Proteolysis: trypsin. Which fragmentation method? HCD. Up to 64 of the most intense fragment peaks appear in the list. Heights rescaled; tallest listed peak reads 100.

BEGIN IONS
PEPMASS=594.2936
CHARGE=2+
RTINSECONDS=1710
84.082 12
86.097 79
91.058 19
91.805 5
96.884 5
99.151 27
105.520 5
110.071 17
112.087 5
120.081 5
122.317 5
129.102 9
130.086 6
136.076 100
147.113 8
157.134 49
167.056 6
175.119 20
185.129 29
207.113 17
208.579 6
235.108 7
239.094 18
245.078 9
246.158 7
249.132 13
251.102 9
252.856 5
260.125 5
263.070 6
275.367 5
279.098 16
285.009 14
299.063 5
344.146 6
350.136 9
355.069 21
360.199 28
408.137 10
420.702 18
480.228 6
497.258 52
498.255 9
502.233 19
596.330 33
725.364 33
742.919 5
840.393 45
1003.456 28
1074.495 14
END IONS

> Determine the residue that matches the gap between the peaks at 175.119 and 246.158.
A gap of 71.039 fits alanine (A), residue mass 71.037.

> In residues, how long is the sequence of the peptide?
Its length is 10 residues.

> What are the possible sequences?
LAYDEVHNAR, 0.99

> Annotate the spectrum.
136.076 -> imm(Y); 86.097 -> imm(L/I); 497.258 -> y4; 157.134 -> a2; 840.393 -> y7; 596.330 -> y5; 725.364 -> y6; 185.129 -> b2; 1003.456 -> y8; 360.199 -> y3; 175.119 -> y1; 502.233 -> y8++; 420.702 -> y7++; 110.071 -> imm(H); 207.113 -> internal AY-CO; 279.098 -> internal YD; 1074.495 -> y9; 408.137 -> internal YDE; 251.102 -> internal YD-CO; 245.078 -> internal DE; 350.136 -> internal AYD; 246.158 -> y2; 235.108 -> internal AY; 480.228 -> y4-NH3; 344.146 -> internal DEV; 112.087 -> imm(R-NH3)

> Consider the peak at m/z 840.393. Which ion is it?
The signal at m/z 840.393 is annotated y7: the last 7 residues (DEVHNAR), charge 1+.

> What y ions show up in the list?
y1, y2, y3, y4, y5, y6, y7, y8 and y9.

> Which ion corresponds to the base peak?
The signal at m/z 136.076 corresponds to imm(Y), namely the immonium ion of tyrosine.

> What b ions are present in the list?
b2.